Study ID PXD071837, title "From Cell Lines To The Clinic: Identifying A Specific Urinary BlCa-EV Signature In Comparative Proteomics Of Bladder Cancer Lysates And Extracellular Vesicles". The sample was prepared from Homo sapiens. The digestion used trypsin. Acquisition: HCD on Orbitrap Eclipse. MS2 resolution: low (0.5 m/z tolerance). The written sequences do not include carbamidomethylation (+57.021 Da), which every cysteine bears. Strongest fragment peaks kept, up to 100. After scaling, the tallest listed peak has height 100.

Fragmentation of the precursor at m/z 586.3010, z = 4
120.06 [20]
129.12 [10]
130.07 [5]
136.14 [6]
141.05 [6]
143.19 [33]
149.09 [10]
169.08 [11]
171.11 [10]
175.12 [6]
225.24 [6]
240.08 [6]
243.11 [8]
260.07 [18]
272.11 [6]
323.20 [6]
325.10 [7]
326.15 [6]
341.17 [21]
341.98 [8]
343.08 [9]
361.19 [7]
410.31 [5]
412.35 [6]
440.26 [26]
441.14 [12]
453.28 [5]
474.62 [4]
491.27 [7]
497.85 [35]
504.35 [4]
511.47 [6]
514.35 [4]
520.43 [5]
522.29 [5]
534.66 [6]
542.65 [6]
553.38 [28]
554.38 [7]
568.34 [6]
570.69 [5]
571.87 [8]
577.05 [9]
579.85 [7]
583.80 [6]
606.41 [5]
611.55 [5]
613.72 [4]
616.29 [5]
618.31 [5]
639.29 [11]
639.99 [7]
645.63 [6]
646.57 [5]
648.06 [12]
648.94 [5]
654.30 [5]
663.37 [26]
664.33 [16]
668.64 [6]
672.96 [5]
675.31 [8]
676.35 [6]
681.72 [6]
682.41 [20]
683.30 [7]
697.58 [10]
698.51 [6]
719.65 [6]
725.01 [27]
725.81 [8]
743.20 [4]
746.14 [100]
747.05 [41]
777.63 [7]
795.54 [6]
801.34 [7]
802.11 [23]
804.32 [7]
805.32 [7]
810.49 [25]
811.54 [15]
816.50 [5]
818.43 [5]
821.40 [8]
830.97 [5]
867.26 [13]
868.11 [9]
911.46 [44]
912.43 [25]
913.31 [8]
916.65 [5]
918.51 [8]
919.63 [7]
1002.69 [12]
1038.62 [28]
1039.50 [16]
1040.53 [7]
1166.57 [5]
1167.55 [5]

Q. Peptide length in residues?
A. Peptide length = 23 residues.

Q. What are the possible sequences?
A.
#1 GLPAGDVLEPVQKPHEGPGEMGK, 0.99

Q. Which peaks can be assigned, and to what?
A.
- y1-H2O, 129.12
- a2, 143.19
- b2, 171.11
- a3, 240.08
- y14^3, 497.85
- y11^2, 583.80
- y6, 618.31
- y12^2, 648.06
- y7, 675.31
- y13^2, 697.58
- y21^3, 725.01
- y14^2, 746.14
- y8, 804.32
- y15^2, 810.49
- y16^2, 867.26
- b18^2, 911.46
- y17^2, 916.65
- y19^2, 1002.69
- y11, 1166.57

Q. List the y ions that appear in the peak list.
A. y6, y7, y8, y11, y12, y13, y14, y15, y16, y17, y19 and y21.

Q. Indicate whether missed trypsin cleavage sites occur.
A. Zero.